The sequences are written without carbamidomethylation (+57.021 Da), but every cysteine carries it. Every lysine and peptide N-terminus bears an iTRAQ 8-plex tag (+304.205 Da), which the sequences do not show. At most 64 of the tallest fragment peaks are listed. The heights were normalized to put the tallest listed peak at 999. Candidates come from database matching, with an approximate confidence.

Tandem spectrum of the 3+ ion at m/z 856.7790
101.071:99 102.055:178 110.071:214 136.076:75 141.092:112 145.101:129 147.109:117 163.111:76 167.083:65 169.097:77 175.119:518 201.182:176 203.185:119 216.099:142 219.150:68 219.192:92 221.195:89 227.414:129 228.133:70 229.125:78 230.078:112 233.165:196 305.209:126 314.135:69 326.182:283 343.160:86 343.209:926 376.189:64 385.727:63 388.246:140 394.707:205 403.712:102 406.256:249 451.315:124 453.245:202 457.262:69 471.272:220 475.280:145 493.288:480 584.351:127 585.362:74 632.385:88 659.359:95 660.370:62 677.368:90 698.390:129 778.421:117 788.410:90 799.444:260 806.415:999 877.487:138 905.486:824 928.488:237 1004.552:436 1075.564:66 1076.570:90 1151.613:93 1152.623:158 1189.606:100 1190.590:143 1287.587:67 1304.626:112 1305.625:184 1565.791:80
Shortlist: {"TSPSEVVFLDNFETNLQPAR": "99%"}
Chemical formula: C107[13C]7H178N29[15N]O37 | Cleavages seen: 17 of 19 | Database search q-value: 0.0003
Assigned peaks:
175.119 y1
343.209 y3
471.272 y4
584.351 y5
698.390 y6
799.444 y7
928.488 y8
1075.564 y9
1189.606 y10
1304.626 y11
406.256 b1
493.288 b2
677.368 b4
806.415 b5
905.486 b6
1004.552 b7
1151.613 b8
326.182 y3-NH3
1287.587 y11-NH3
475.280 b2-H2O
659.359 b4-H2O
788.410 b5-H2O
778.421 a5
877.487 a6
169.097 int. PA
216.099 int. TN
228.133 int. NL
230.078 int. DN
314.135 int. PSE
343.160 int. LDN
376.189 int. FLD
453.245 int. NLQP
101.071 Imm-Q
102.055 Imm-E

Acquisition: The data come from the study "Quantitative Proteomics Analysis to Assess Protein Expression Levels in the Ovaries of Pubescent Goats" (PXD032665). Sample from Capra hircus. Experimental condition: strain: Anhui white goat; material: ovary; itraq mix: prepubertal and pubertal ovaries. Digest: trypsin. The data come from Q Exactive HF.